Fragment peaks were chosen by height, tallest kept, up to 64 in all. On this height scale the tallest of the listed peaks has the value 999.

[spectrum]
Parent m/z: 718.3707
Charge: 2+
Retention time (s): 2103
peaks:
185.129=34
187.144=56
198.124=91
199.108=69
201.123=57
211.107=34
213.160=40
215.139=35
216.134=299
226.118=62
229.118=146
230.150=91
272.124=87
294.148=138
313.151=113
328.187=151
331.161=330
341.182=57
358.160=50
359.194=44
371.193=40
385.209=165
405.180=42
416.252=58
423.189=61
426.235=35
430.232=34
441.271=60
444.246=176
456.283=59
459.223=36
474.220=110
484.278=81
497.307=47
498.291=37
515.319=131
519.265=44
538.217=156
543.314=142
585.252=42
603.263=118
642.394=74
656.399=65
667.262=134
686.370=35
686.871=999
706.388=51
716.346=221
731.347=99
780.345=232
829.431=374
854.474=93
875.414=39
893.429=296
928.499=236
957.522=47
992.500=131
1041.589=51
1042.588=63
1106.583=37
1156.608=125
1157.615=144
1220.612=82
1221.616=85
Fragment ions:
mz,ion
294.148,y2 +M[Oxidation]K
423.189,y3 +E
538.217,y4 +D
667.262,y5 +E
780.345,y6 +L
893.429,y7 +I
992.500,y8 +V
1220.612,y10 +DL
216.134,b2 +SK
331.161,b3 +D
444.246,b4 +L
543.314,b5 +V
656.399,b6 +I
230.150,y2-CH4SO
359.194,y3-CH4SO
405.180,y3-H2O
474.220,y4-CH4SO
603.263,y5-CH4SO
716.346,y6-CH4SO
829.431,y7-CH4SO
875.414,y7-H2O
928.499,y8-CH4SO
1041.589,y9-CH4SO
1156.608,y10-CH4SO
198.124,b2-H2O
199.108,b2-NH3
313.151,b3-H2O
426.235,b4-H2O
416.252,a4
515.319,a5
686.370,precursor-CH4SO(2+)
328.187,internal-DLV
358.160,internal-LED
441.271,internal-DLVI
456.283,internal-KDLV
1042.588,y9-CH4SO isotope
1157.615,y10-CH4SO isotope
1221.616,y10 isotope
Likeliest peptide: SKDLVILEDEM[Oxidation]K
Conf.: 99%
Share of listed intensity explained: 66%
Observed mass: 1434.727 Da

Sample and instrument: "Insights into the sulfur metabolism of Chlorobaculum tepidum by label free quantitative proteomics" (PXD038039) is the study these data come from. Biological source: Chlorobaculum tepidum TLS. Experimental condition: material: extracellular sulfur globules; time: 40 hours post incubation. Proteolysis: trypsin. Which fragmentation method? HCD.